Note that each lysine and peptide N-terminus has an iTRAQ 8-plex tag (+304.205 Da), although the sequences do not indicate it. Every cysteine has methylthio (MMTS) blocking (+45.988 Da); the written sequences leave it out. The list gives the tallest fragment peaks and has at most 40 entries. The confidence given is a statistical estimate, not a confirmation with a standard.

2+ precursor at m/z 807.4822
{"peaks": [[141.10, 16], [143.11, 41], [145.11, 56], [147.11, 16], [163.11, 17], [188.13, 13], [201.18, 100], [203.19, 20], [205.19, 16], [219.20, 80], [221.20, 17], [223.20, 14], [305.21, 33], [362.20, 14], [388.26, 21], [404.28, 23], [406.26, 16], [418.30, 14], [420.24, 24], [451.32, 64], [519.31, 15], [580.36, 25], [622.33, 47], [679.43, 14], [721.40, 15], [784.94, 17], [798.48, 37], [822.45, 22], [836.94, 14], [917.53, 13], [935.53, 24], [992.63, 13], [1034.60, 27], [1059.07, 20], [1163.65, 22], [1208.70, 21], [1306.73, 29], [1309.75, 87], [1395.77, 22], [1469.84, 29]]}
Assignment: TTDVTLVEK, probability 99%
Modifications: only the fixed ones | Formula: C57[13C]14H124N16[15N]2O23 | Theoretical neutral mass: 1612.9497 Da | Precursor mass error: +0.1 ppm | Explained intensity: 35% | Observed mass: 1612.950 Da
Ion assignments: 305.21 cleaved tag; 406.26 b_1; 451.32 y_1; 580.36 y_2; 622.33 b_3; 679.43 y_3; 721.40 b_4; 798.48 prec-H2O++; 822.45 b_5; 917.53 b_6-H2O; 935.53 b_6; 992.63 y_6; 1034.60 b_7; 1163.65 b_8; 1208.70 y_8

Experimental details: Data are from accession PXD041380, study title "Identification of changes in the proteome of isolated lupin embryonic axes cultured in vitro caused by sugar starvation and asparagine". The study covers Lupinus albus and Lupinus mutabilis. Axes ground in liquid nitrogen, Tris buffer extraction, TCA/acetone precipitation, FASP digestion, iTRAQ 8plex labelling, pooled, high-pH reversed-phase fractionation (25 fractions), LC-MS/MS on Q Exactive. Recorded for this sample: material: embryonic axes; time: 96 h in vitro culture; medium: Heller medium. Digestion was done with trypsin. These spectra were measured on Q Exactive.